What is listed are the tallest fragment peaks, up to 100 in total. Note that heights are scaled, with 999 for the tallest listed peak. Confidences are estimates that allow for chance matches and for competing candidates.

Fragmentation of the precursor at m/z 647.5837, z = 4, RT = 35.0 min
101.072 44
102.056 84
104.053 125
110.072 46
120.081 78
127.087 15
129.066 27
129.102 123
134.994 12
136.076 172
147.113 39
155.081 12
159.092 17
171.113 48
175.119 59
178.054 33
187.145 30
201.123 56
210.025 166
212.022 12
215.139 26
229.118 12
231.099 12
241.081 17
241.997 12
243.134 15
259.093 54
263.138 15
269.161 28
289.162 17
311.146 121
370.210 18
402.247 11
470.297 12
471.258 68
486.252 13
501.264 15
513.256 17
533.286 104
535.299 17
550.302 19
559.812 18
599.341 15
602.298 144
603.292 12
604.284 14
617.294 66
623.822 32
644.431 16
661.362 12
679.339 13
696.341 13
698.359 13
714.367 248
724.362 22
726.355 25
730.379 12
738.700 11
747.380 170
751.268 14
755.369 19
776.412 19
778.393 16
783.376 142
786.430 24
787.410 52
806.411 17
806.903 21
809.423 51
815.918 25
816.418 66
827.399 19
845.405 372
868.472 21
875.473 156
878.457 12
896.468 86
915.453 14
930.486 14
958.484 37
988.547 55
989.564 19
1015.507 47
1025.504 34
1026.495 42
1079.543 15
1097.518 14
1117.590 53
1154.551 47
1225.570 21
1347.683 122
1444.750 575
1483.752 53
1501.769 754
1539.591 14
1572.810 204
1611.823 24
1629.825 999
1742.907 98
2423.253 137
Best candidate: DLKIEDMLGAGPTEELKVDMLNR
How sure: confident, 99%
Modified residues: none | Formula: C110H187N29O38S2 | Monoisotopic mass: 2586.3033 Da | Precursor mass error: +0.9 ppm | Explained intensity: 68% | Cleavages seen: 19 of 22 | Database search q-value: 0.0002 | Protein's organism: Acanthamoeba castellanii | Neutral mass: 2586.306 Da
Ion assignments: y1 175.12; y2 289.16; y3 402.25; y4 533.29; y6 747.38; y7 875.47; y8 988.55; y9 1117.59; y10(2+) 623.82; y11 1347.68; y12 1444.75; y13 1501.77; y13(3+) 501.26; y14 1572.81; y15 1629.83; y16 1742.91; b2 229.12; b4 470.30; b5 599.34; b6 714.37; b7 845.41; b8 958.48; b9 1015.51; y9-H2O(2+) 550.30; y13-H2O 1483.75; y14-NH3(2+) 778.39; y15-H2O 1611.82; y15-H2O(2+) 806.41; y15-NH3(2+) 806.90; b7-H2O 827.40; a2 201.12; int. GA-CO 101.07; int. GP-CO 127.09; int. GA 129.07; int. GP 155.08; int. LG 171.11; int. IE-CO 215.14; int. TE 231.10; int. EE-H2O 241.08; int. IE 243.13; int. EE 259.09; int. KIED 486.25; Imm-E 102.06; Imm-M 104.05

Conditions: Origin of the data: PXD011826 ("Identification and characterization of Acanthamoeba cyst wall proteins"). Sample source (organism): Acanthamoeba castellanii str. Neff. Proteomic identification of cyst wall proteins of Acanthamoeba castellanii from purified mature cyst walls. Biological replicates were digested in solution or in gel with trypsin or chymotrypsin and analysed by LC-MS/MS to identify lectin families. Sample conditions: strain: Neff; material: purified mature cyst walls. Enzyme used for proteolysis: trypsin.